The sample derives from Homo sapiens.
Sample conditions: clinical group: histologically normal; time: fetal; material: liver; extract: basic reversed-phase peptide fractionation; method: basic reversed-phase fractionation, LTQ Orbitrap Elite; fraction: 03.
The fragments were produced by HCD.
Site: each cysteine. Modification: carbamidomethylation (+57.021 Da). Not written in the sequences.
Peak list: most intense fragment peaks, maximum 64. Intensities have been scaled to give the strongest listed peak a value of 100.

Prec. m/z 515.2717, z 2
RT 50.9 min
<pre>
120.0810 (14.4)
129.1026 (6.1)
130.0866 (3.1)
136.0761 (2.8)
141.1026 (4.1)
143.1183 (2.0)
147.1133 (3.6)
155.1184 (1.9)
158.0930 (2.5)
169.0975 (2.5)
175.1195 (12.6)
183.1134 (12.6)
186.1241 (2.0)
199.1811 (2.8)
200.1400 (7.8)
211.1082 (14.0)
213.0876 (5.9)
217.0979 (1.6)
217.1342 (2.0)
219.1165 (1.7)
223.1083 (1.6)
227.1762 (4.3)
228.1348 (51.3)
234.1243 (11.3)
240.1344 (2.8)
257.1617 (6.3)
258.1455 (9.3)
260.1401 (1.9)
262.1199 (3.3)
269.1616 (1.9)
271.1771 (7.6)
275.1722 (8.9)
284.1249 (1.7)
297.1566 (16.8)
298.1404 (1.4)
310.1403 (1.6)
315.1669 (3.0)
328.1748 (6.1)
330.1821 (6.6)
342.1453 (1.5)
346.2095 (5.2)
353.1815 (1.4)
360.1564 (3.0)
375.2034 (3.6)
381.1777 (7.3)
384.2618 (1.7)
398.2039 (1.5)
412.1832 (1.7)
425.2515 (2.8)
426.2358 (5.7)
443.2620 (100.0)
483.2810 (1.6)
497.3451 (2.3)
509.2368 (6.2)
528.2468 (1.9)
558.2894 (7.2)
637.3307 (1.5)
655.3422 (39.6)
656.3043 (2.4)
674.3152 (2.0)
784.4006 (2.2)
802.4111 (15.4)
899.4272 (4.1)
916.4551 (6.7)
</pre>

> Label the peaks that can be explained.
y1	147.1133
y2	275.1722
y3	346.2095
y4	443.2620
y5	558.2894
y6	655.3422
y6++	328.1748
y7	802.4111
y8	916.4551
b2	228.1348
b3	375.2034
y1-H2O	129.1026
y1-NH3	130.0866
y2-H2O	257.1617
y2-NH3	258.1455
y4-H2O	425.2515
y4-NH3	426.2358
y6-H2O	637.3307
y7-H2O	784.4006
y8-NH3	899.4272
b2-NH3	211.1082
a2	200.1400
internal PA-CO	141.1026
internal PA	169.0975
internal PD	213.0876
internal NF-CO	234.1243
internal NF	262.1199
internal DPA	284.1249
internal PAQ	297.1566
internal PDP	310.1403
internal FPD	360.1564
internal PDPA	381.1777
internal DPAQ	412.1832
internal PDPAQ	509.2368
immonium F	120.0810

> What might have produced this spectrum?
INFPDPAQK (secure)

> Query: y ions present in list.
y1, y2, y3, y4, y5, y6, y7 and y8.

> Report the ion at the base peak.
The annotation at m/z 443.2620 is y4, which stands for the last 4 residues (PAQK), charge 1+.

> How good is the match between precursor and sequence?
Theoretical m/z 515.2718; mass error -0.2 ppm.